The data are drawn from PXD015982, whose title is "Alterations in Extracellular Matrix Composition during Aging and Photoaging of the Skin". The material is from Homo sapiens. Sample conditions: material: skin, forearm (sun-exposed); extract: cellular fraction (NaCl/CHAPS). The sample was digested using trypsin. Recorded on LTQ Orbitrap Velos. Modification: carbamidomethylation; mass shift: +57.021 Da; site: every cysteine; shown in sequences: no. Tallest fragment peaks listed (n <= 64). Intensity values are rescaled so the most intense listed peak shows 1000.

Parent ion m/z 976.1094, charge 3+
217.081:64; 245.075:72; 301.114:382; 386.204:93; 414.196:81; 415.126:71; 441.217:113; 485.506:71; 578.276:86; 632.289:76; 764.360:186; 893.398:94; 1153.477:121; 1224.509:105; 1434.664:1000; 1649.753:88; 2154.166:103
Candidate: GENLFAITDEGMDVPLAMEEWHHER (fairly high, 90%)
Chemical formula: C127H188N34O42S2; Precursor error: +0.1 ppm; Source protein: Peptidase inhibitor 16 (PI16, Q6UXB8); Protein positions: 86-110; Species: Homo sapiens; Residues whose order the peaks leave open: G1-N3, F5-V14, P15-L16, M18-E19, H23-R25
Fragment annotation:
TD internal: 217.081
DE internal: 245.075
b3: 301.114
a4: 386.204
b4: 414.196
y3: 441.217
y4: 578.276
y5: 764.360
y6: 893.398
y8: 1153.477
y9: 1224.509
y11: 1434.664